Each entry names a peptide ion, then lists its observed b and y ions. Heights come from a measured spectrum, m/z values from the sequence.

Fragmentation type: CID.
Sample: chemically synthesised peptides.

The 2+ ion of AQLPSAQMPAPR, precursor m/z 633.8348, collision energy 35
200.103[12] b2
272.172[3] y2
313.187[21] b3
343.209[1] y3
350.184[1] y6++
410.240[1] b4
429.219[1] y8++
440.262[15] y4
477.745[27] y9++
497.272[2] b5
534.287[38] y10++
568.309[3] b6
571.302[7] y5
598.316[1] y11++
696.367[5] b7
699.361[6] y6
770.398[3] y7
827.408[12] b8
857.430[2] y8
924.461[1] b9
954.483[100] y9
995.498[3] b10
1067.567[13] y10
1092.551[1] b11

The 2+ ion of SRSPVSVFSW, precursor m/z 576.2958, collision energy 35
205.097[29] y1
244.140[3] b2
292.129[51] y2
307.666[1] b6++
331.172[3] b3
357.201[1] b7++
428.225[1] b4
430.735[7] b8++
439.198[62] y3
474.251[18] b9++
527.294[29] b5
538.266[7] y4
614.326[12] b6
625.298[18] y5
713.394[100] b7
724.366[1] y6
821.419[4] y7
860.462[73] b8
908.451[7] y8
947.495[56] b9

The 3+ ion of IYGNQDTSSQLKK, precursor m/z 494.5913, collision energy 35
147.113[1] y1
275.208[1] y2
277.155[7] b2
302.195[1] y5++
334.176[1] b3
345.711[1] y6++
388.292[1] y3
396.235[2] y7++
448.219[1] b4
453.748[1] y8++
516.350[1] y4
517.777[1] y9++
574.799[1] y10++
576.278[1] b5
603.310[100] y11++
603.382[100] y5
684.841[43] y12++
690.414[1] y6
691.305[1] b6
791.462[1] y7
792.352[1] b7
906.489[1] y8
966.416[1] b9
1034.548[1] y9
1094.475[1] b10
1207.559[1] b11

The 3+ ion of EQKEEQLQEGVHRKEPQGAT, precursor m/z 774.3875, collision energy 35
248.124[1] y3
258.108[2] b2
258.127[2] b4++
376.183[1] y4
386.203[2] b3
443.741[2] y8++
473.235[26] y5
507.249[1] b8++
512.270[9] y9++
515.246[2] b4
561.804[3] y10++
590.315[25] y11++
600.281[1] b10++
602.278[4] y6
644.289[3] b5
654.836[15] y12++
718.344[1] b12++
718.866[17] y13++
730.373[10] y7
772.347[1] b6
775.408[1] y14++
796.395[2] b13++
839.437[37] y15++
860.442[3] b14++
885.431[2] b7
886.474[7] y8
903.958[83] y16++
924.964[9] b15++
968.480[100] y17++
973.490[3] b16++
1013.490[1] b8
1023.533[8] y9
1032.527[45] y18++
1037.519[1] b17++
1066.030[1] b18++
1096.556[1] y19++
1101.549[1] b19++
1122.601[1] y10
1142.532[1] b9
1179.623[2] y11
1199.554[1] b10
1298.622[1] b11
1308.666[1] y12
1435.681[1] b12
1436.724[1] y13
1549.808[1] y14
1591.782[1] b13

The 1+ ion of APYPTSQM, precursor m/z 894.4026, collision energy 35
278.117[1] y2
332.160[2] b3
365.149[4] y3
429.213[1] b4
466.197[2] y4
530.261[4] b5
563.249[100] y5
617.293[4] b6
726.313[31] y6
745.352[13] b7
823.365[5] y7

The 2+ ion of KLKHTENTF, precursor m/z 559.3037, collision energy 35
166.086[1] y1
242.186[18] b2
254.174[1] b4++
267.134[5] y2
369.219[2] b6++
370.281[33] b3
381.177[2] y3
426.240[6] b7++
438.714[1] y7++
476.764[100] b8++
495.256[16] y8++
507.340[13] b4
510.219[15] y4
608.388[7] b5
611.267[8] y5
737.430[9] b6
748.326[49] y6
851.473[25] b7
876.421[18] y7
952.521[4] b8
989.505[13] y8

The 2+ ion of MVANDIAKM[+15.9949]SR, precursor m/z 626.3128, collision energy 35
231.116[5] b2
262.151[5] y2
302.153[4] b3
304.663[2] y5++
361.205[3] y6++
409.186[14] y3
416.196[5] b4
418.718[3] y7++
422.223[2] b8++
475.740[12] y8++
495.741[3] b9++
511.258[61] y9++
531.223[16] b5
537.281[17] y4
560.793[14] y10++
608.318[100] y5
644.307[4] b6
715.344[4] b7
721.403[19] y6
836.429[16] y7
843.439[2] b8
950.472[13] y8
990.475[4] b9
1021.510[20] y9
1077.507[4] b10
1120.578[1] y10

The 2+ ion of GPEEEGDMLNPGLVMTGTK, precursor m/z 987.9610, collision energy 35
284.124[1] b3
305.182[1] y3
406.230[3] y4
413.167[3] b4
452.252[1] y9++
509.273[1] y10++
537.270[13] y5
542.209[4] b5
565.816[1] y11++
599.231[3] b6
631.336[1] y12++
636.339[24] y6
688.849[1] y13++
714.258[8] b7
717.360[1] y14++
749.423[3] y7
781.881[1] y15++
806.444[5] y8
845.298[9] b8
846.403[5] y16++
903.497[100] y9
910.924[1] y17++
958.382[17] b9
959.450[5] y18++
1017.540[45] y10
1072.425[22] b10
1130.624[33] y11
1169.478[1] b11
1226.499[2] b12
1261.664[17] y12
1339.583[8] b13
1376.691[16] y13
1433.713[21] y14
1438.652[9] b14
1562.755[7] y15
1569.692[3] b15
1691.798[2] y16
1727.761[1] b17
1820.840[1] y17
1828.809[1] b18

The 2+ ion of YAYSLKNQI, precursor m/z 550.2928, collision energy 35
235.108[37] b2
260.160[1] y2
308.195[1] y5++
374.203[5] y3
398.171[18] b3
420.716[3] b7++
433.243[28] y7++
468.761[4] y8++
484.745[100] b8++
485.203[100] b4
502.298[42] y4
598.287[17] b5
615.382[24] y5
702.414[49] y6
726.382[5] b6
840.425[9] b7
865.478[71] y7
936.515[5] y8
968.484[21] b8

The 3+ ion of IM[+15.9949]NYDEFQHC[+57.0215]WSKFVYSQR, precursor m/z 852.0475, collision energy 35
277.140[1] y4++
303.178[1] y2
375.170[5] b3
390.210[4] y3
400.208[1] y6++
464.256[3] y7++
538.233[5] b4
553.273[8] y4
652.341[10] y5
653.260[7] b5
680.827[12] y10++
749.356[11] y11++
782.303[6] b6
799.410[20] y6
813.386[6] y12++
814.319[38] b12++
886.920[16] y13++
927.505[4] y7
951.441[18] y14++
951.901[18] b14++
1001.435[6] b15++
1008.955[31] y15++
1014.537[6] y8
1057.430[2] b8
1126.482[1] b17++
1147.508[100] y17++
1190.512[4] b18++
1194.488[4] b9
1200.616[1] y9
1221.026[8] y18++
1354.519[1] b10
1360.647[4] y10
1497.706[2] y11
1540.598[2] b11
1627.630[1] b12
1901.875[1] y14

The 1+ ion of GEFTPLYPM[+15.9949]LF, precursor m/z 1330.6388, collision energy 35
426.206[2] y3
435.187[1] b4
523.258[100] y4
532.240[2] b5
645.324[3] b6
686.322[30] y5
799.406[1] y6
808.388[68] b7
896.459[89] y7
905.440[4] b8
997.506[19] y8
1052.476[9] b9
1144.575[5] y9
1165.560[59] b10
1273.617[1] y10

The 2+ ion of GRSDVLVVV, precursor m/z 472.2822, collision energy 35
214.130[1] b2
217.155[16] y2
258.132[1] b5++
301.162[1] b3
316.223[1] y3
364.208[6] b7++
413.743[100] b8++
416.189[1] b4
429.307[1] y4
443.771[1] y8++
515.257[1] b5
528.376[1] y5
628.341[3] b6
643.403[1] y6
727.410[35] b7
730.435[1] y7
826.478[6] b8